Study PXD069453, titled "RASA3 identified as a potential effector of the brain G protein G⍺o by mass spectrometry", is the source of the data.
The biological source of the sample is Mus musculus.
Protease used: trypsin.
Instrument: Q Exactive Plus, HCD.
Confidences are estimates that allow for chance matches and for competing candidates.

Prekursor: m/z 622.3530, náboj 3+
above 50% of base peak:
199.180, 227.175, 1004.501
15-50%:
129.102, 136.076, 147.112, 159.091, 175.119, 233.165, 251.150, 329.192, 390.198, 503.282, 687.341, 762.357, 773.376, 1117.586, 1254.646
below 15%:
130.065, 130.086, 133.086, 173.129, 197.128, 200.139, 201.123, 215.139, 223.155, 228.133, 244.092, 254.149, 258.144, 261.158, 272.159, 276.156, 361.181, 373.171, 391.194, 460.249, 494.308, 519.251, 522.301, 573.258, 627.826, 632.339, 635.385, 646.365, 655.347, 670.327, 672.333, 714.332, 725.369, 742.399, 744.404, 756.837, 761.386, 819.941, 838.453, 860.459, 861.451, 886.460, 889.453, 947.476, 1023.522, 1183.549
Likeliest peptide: IIASILHLGSVEIQSER (0.99)
Modified residues: none | Elemental formula: C82H141N23O26 | Precursor error: -2.5 ppm | Protein match: Unconventional myosin-Vb (Myo5b, P21271) | Protein positions: 328-344 | Species: Mus musculus | Stretches of unproven order: A3-L6, S15-E16
Annotated peaks: 175.12 (y1) | 391.19 (y3) | 519.25 (y4) | 632.34 (y5) | 761.39 (y6) | 860.46 (y7) | 947.48 (y8) | 1004.50 (y9) | 1117.59 (y10) | 1254.65 (y11) | 627.83 (y11++) | 819.94 (y15++) | 227.18 (b2) | 494.31 (b10-H2O++) | 199.18 (a2) | 254.15 (int. IAS-H2O) | 258.14 (int. LGS) | 272.16 (int. IAS) | 373.17 (int. GSVE)